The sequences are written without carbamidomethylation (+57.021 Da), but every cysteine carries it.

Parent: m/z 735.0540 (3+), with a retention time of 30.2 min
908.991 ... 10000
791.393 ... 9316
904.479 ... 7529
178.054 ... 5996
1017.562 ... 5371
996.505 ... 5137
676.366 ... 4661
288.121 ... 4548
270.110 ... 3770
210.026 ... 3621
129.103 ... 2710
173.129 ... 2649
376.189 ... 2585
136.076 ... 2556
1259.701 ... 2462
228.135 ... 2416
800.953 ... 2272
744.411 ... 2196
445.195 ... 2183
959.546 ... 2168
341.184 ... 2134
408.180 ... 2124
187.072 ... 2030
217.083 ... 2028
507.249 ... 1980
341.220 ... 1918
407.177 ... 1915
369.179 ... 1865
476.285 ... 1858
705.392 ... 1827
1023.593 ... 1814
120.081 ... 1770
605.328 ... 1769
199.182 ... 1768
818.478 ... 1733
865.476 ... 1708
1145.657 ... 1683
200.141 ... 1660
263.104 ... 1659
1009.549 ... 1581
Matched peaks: 476.285: y4, 605.328: y5, 676.366: y6, 791.393: y7, 904.479: y8, 1017.562: y9, 1145.657: y10, 1259.701: y11, 744.411: y13 2+, 800.953: y14 2+, 865.476: y15 2+, 908.991: y16 2+, 187.072: b2, 288.121: b3, 270.110: b3-H2O, 369.179: b4-H2O, 200.141: internal-IN-CO, 217.083: internal-DT, 228.135: internal-IN, 445.195: internal-SELD
Rank 1: ADTVSELDINKLLDAETISR
Confidence: 99%
Alternatives: n/a
Mods: none; Precursor error: +1.0 ppm; Matched intensity: 59%; Bonds covered: 14 of 19; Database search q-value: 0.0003; Observed mass: 2202.140 Da; Stretches of unproven order: A1-D2, D8-I9, T17-R20

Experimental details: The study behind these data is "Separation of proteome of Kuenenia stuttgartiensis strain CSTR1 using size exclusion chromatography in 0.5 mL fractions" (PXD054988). The sample material stems from Candidatus Kuenenia stuttgartensis. Sample conditions: run type: fraction series; strain: CSTR1; material: cell extract; extract: size exclusion fraction F3 (0.5 mL); fraction: F3. The peptides result from digestion with trypsin. The mass spectrometer used was Orbitrap Fusion, with HCD as the fragmentation method.